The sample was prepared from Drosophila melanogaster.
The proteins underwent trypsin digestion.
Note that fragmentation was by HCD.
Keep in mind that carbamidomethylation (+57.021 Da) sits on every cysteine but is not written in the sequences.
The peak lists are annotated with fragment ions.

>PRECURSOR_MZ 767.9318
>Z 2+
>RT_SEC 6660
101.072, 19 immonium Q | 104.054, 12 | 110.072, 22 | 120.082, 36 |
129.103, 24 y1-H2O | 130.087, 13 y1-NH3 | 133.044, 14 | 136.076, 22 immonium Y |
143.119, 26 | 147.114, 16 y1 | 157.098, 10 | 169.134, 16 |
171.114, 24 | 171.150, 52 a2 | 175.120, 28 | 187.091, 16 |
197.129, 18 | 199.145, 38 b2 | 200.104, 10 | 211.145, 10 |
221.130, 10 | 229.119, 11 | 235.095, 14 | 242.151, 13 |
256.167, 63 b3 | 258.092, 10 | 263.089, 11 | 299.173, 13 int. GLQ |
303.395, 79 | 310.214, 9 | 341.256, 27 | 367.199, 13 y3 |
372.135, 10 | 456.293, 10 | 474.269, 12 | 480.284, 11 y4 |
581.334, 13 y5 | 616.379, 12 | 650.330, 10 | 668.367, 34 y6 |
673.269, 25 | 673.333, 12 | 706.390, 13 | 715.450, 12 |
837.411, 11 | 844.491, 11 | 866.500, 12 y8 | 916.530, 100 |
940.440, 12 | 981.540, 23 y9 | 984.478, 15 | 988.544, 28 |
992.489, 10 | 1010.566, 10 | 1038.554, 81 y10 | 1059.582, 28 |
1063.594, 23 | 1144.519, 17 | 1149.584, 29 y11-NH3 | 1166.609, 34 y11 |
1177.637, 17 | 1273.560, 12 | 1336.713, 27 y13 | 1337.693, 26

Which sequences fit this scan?
VVGLQGDVVSTLGYK, secure, 99%
Probable co-eluting peptide: TPCNFPISYAPLR/2 at m/z 768.39, with 175.120 (y1), 456.293 (y4), 706.390 (y6), 916.530 (y8), 1063.594 (y9), 1177.637 (y10)